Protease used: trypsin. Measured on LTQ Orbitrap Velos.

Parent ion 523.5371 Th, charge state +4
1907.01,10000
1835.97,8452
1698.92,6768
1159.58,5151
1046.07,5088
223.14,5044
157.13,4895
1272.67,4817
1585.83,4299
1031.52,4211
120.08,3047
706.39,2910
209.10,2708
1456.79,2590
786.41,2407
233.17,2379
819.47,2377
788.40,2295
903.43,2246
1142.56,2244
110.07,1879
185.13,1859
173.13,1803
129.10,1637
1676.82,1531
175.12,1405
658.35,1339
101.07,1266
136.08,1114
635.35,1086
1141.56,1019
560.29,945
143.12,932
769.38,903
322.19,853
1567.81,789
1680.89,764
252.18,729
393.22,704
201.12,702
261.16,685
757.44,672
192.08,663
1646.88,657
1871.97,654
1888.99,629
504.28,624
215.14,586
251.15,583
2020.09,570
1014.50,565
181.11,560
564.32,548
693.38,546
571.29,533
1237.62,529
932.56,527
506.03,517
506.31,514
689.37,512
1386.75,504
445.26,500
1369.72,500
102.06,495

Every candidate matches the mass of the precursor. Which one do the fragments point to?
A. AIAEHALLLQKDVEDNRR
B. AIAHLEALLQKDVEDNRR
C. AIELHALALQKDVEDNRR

B (AIAHLEALLQKDVEDNRR). b and y ion matches: 18 for A, 24 for B and 18 for C.

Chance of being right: 0.99
Matched peaks: 101.07 = imm. Q, 102.06 = imm. E, 110.07 = imm. H, 157.13 = a2, 175.12 = y1, 181.11 = AH-CO internal, 185.13 = b2, 209.10 = AH internal, 223.14 = y3(2+), 251.15 = HL internal, 322.19 = IAH internal, 393.22 = b4, 445.26 = y3, 506.31 = b5, 560.29 = y4, 571.29 = y9-H2O(2+), 635.35 = b6, 693.38 = y11(2+), 706.39 = b7, 788.40 = y6, 819.47 = b8, 903.43 = y7, 932.56 = b9, 1014.50 = y8-NH3, 1031.52 = y8, 1046.07 = parent(2+), 1142.56 = y9-NH3, 1159.58 = y9, 1272.67 = y10, 1456.79 = y12, 1567.81 = y13-H2O, 1585.83 = y13, 1646.88 = b15, 1698.92 = y14, 1835.97 = y15, 1888.99 = y16-H2O, 1907.01 = y16, 2020.09 = y17